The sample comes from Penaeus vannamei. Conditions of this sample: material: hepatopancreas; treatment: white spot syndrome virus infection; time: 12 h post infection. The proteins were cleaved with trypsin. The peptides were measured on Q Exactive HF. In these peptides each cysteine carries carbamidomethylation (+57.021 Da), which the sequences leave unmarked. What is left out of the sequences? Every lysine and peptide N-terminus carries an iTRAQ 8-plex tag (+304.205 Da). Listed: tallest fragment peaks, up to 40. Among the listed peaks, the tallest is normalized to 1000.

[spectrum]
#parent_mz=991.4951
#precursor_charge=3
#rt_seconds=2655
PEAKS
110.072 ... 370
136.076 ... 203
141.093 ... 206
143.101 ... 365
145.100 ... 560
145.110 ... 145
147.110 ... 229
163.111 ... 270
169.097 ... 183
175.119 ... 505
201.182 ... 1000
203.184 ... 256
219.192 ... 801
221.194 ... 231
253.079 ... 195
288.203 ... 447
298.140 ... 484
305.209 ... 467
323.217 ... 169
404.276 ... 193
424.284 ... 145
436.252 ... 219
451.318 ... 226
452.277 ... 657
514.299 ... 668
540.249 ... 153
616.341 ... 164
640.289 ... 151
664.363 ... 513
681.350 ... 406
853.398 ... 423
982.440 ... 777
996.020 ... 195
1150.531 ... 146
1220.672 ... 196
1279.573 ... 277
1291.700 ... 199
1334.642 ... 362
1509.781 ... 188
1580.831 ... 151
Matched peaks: 175.119 y1, 288.203 y2, 514.299 y4, 1220.672 y7, 1291.700 y8, 1509.781 y10, 1580.831 y11, 996.020 y15(2+), 452.277 b1, 681.350 b4, 853.398 b6, 982.440 b7, 1150.531 b9, 1279.573 b10, 424.284 a1, 169.097 internal PA, 298.140 internal EPA
Call: FGGDGDEPAELASMANCKPELR - near certain
Modifications: only the fixed ones | Error: +0.2 ppm | Intensity explained: 45% | Backbone bonds with an ion: 13 of 21 | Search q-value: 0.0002 | Organism: Penaeus vannamei | Precursor neutral mass: 2971.463 Da | Order not fixed by the main ion series: G2-D4, G5-D6, P8-A9, S13-M14, N16-K18, P19-E20